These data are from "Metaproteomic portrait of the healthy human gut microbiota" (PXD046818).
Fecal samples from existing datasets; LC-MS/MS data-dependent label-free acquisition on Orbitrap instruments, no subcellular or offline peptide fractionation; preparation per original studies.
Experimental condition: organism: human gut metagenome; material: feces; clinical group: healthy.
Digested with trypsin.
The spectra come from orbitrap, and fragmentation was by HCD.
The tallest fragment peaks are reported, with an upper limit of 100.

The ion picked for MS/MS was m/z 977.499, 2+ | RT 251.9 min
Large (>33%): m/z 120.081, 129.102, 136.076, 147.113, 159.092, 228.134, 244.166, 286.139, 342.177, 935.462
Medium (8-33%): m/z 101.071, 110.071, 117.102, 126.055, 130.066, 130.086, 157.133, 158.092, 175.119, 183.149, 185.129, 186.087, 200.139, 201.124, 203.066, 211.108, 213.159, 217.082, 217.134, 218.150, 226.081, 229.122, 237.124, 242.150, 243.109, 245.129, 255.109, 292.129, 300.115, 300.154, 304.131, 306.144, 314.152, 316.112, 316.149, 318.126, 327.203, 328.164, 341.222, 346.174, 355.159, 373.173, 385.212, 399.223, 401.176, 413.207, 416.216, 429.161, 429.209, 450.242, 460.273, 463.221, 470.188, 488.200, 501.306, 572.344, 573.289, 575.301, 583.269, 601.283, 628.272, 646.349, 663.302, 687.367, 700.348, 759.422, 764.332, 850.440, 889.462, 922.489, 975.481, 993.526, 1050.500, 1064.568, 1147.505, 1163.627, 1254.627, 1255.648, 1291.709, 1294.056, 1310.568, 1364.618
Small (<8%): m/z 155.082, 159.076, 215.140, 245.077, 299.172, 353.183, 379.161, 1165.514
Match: VQNASYQVAAYLADEIAK 99%
Mods: none | Chemical formula: C87H136N22O29 | Calculated mass: 1952.9844 Da | Explained intensity: 36% | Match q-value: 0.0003 | Order taken from the database: V1-Q2, S5-Y6, E15-I16
Annotation: imm. Q = 101.071 | y1-18 = 129.102 | y1-17 = 130.086 | imm. Y = 136.076 | y1 = 147.113 | a2 = 200.139 | y2-17 = 201.124 | b2-17 = 211.108 | y2 = 218.150 | b2 = 228.134 | int(VAA) = 242.150 | int(QVA) = 299.172 | int(LAD) = 300.154 | int(AAY) = 306.144 | int(ADE) = 316.112 | b3 = 342.177 | int(SYQ) = 379.161 | int(QNAS) = 401.176 | b4 = 413.207 | y4 = 460.273 | int(YLAD) = 463.221 | y5 = 575.301 | y6 = 646.349 | b6 = 663.302 | y7 = 759.422 | y8 = 922.489 | y9 = 993.526 | y10 = 1064.568 | y11 = 1163.627 | y12 = 1291.709